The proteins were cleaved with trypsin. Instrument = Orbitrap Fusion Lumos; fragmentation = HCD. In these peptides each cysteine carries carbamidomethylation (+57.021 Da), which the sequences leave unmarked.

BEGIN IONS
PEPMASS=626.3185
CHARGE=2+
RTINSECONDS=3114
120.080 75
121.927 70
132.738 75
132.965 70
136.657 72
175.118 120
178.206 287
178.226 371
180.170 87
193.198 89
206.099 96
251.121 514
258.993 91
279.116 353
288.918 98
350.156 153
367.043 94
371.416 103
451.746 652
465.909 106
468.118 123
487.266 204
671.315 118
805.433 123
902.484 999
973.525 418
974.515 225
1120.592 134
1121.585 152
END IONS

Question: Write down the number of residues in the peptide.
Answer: Residue count: 9.

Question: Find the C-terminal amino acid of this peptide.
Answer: Arginine, written R.

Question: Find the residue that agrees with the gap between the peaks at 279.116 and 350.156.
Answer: The spacing comes out at 71.040. That corresponds to alanine (A), residue mass 71.037.

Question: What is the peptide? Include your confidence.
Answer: MFAPTK[GG]TWR (prob. 99%)

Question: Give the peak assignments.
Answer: [(902.484, "y6"), (451.746, "y6(2+)"), (251.121, "a2"), (973.525, "y7"), (279.116, "b2"), (487.266, "y7(2+)"), (350.156, "b3"), (1120.592, "y8"), (805.433, "y5"), (175.118, "y1"), (120.080, "F immonium")]

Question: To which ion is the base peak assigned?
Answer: The peak at m/z 902.484 is the ion y6, which here means the last 6 residues (PTKTWR), charge 1+.